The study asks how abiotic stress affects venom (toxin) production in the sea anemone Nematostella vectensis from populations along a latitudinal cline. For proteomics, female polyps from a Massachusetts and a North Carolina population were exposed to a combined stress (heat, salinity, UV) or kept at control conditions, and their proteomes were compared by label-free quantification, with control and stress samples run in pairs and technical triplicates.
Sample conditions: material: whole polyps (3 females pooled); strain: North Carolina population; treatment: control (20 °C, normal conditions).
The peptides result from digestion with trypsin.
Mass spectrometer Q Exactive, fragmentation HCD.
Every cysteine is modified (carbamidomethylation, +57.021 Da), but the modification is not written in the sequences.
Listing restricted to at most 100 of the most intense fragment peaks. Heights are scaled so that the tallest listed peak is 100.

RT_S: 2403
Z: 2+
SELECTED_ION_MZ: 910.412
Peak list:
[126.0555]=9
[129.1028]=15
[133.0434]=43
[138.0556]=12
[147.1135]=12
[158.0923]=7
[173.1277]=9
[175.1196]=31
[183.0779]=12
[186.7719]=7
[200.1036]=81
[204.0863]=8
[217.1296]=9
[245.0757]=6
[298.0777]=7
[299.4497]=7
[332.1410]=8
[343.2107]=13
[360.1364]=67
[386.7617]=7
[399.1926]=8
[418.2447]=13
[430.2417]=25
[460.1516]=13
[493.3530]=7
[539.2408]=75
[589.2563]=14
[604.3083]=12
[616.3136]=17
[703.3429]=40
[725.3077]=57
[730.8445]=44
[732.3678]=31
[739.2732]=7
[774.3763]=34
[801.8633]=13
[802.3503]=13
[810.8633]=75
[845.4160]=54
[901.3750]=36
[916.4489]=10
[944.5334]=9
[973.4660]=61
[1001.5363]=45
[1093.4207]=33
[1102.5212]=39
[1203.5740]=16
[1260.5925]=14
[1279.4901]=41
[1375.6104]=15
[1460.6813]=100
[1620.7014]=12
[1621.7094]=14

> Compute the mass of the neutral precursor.
From (m/z − 1.00728) × 2 we get 1818.809 Da.

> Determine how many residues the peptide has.
Peptide length = 19 residues.

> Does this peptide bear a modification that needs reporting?
The answer is no.

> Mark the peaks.
y1-NH3: 158.0923
a2: 173.1277
y1: 175.1196
int(GAA): 200.1036
y3: 343.2107
y4: 430.2417
y6: 616.3136
y7: 703.3429
y8: 774.3763
y9: 845.4160
y10: 916.4489
y11: 973.4660
y12: 1102.5212
y13: 1203.5740
y14: 1260.5925
y15: 1375.6104

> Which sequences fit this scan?
VTDEDGTEGAAASGESPAR
Probability correct: 99%
Close rivals: -

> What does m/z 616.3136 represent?
m/z: 616.3136 | Ion: y6 | Description: the last 6 residues (GESPAR), charge 1+

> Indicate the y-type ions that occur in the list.
y1, y3, y4, y6, y7, y8, y9, y10, y11, y12, y13, y14 and y15.